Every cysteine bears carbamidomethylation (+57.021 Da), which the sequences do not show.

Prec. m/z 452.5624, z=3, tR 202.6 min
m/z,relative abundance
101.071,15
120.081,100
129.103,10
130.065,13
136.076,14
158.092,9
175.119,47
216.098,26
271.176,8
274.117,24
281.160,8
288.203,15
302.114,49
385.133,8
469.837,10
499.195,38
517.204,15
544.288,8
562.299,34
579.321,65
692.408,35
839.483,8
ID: DWNTFLQYLR, probability 99%
Modifications: none
Formula: C64H90N16O17
Calculated monoisotopic mass: 1354.6670 Da
Precursor mass error: -1.2 ppm
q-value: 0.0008
Observed mass: 1354.665 Da
Fragment matches: 101.071 [immonium Q], 120.081 [immonium F], 136.076 [immonium Y], 158.092 [y1-17], 175.119 [y1], 216.098 [int NT], 271.176 [y2-17], 274.117 [a2], 288.203 [y2], 302.114 [b2], 499.195 [b4-18], 517.204 [b4], 562.299 [y4-17], 579.321 [y4], 692.408 [y5], 839.483 [y6]

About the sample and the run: Enzyme used for proteolysis: trypsin. Spectra from Q Exactive.